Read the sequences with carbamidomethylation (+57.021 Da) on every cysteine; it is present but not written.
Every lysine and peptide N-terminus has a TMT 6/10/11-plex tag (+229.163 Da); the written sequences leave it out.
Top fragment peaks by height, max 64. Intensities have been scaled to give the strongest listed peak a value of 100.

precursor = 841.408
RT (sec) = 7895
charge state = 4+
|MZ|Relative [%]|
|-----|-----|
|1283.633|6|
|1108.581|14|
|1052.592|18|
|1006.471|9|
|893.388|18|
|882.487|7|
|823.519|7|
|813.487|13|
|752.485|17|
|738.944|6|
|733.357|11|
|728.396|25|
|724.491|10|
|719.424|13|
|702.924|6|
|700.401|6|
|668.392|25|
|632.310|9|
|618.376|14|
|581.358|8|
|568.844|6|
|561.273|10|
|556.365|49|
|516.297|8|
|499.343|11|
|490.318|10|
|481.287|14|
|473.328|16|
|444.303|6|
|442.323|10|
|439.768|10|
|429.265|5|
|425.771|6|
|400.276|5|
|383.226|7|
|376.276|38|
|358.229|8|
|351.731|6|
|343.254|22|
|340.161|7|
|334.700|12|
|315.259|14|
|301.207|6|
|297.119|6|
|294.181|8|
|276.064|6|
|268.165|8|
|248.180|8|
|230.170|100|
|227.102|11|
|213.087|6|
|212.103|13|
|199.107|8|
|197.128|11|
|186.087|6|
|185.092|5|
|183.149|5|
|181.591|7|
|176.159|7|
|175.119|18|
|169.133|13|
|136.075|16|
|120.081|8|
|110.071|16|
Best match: LVGGPVAGGDPNQTIQGQYCDICTAANSNR
Match confidence: 90%
Modified residues: only the fixed ones | Formula: C136[13C]4H225N42[15N]O49S2 | Calculated mass: 3361.5982 Da | Share of listed intensity explained: 47% | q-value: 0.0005 | Observed mass: 3361.603 Da | Order taken from the database: P5-V6, G8-D10, P11-D21, A26-N29
Labelled peaks: 136.075 is imm(Y) | 175.119 is y1 | 186.087 is internal-AGG | 212.103 is internal-GGP | 230.170 is tag ion | 268.165 is internal-PVA | 315.259 is a1 | 340.161 is internal-PNQ | 343.254 is b1 | 442.323 is b2 | 499.343 is b3 | 556.365 is b4 | 561.273 is y5 | 632.310 is y6 | 724.491 is a6 | 733.357 is y7 | 752.485 is b6 | 823.519 is b7 | 893.388 is y8 | 1006.471 is y9 | 1052.592 is b10

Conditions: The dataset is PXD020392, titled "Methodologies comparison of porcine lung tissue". Taxon: Sus scrofa domesticus. Recorded for this sample: material: lung tissue; tmt mix: control and hydrogen sulfide inhalation lung samples; fraction: fraction 4. Proteolysis was carried out with trypsin. These are HCD spectra acquired on Orbitrap Fusion Lumos.